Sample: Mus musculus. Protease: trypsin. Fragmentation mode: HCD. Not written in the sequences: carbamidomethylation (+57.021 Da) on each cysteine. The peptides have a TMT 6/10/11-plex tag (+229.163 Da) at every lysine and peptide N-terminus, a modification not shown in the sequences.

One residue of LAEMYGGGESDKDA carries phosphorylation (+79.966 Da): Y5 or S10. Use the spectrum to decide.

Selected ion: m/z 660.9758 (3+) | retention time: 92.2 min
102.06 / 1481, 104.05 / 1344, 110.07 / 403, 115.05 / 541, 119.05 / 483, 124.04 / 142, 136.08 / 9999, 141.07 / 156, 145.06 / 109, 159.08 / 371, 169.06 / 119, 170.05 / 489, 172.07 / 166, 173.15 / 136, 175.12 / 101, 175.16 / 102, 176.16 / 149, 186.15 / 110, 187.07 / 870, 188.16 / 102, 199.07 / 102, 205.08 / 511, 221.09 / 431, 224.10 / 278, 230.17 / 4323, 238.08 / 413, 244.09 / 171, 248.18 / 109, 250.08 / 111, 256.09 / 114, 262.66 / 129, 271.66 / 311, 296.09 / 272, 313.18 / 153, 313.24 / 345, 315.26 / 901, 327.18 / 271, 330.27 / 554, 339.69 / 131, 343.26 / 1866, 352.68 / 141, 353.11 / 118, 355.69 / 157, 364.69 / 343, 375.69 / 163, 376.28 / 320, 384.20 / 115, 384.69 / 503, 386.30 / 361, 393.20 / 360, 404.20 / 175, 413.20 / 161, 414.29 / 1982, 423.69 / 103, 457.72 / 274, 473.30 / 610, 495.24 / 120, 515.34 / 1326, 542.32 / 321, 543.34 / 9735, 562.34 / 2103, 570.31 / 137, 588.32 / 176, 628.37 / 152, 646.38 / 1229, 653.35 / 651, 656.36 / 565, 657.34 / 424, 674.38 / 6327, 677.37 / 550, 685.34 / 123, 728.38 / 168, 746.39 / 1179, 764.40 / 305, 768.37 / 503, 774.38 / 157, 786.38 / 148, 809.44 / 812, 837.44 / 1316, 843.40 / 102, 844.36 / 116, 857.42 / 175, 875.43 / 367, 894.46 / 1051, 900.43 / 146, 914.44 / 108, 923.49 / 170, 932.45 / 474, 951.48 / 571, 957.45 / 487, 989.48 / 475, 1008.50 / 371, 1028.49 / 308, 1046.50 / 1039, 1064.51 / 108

When tested against b5 at 837.44, b6 at 894.46 and b7 at 951.48, the placement at S10 holds and the placement at Y5 does not. With the modification at S10, the peptide reads LAEMYGGGES[+79.9663]DKDA.

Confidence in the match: firm
Explained peaks:
102.06 imm. E
104.05 imm. M
115.05 internal GG
136.08 imm. Y
172.07 internal GGG
187.07 y2-H2O
205.08 y2
221.09 internal YG
230.17 whole tag
244.09 internal GGE
315.26 a1
343.26 b1
386.30 a2
414.29 b2
473.30 internal DK
495.24 y8-H3PO4²⁺
515.34 a3
543.34 b3
562.34 y3
588.32 internal DKD
646.38 a4
656.36 b4-H2O
674.38 b4
677.37 y4
746.39 y5-H3PO4
809.44 a5
837.44 b5
844.36 y5
875.43 y6-H3PO4
894.46 b6
923.49 a7
932.45 y7-H3PO4
951.48 b7
989.48 y8-H3PO4
1008.50 b8
1046.50 y9-H3PO4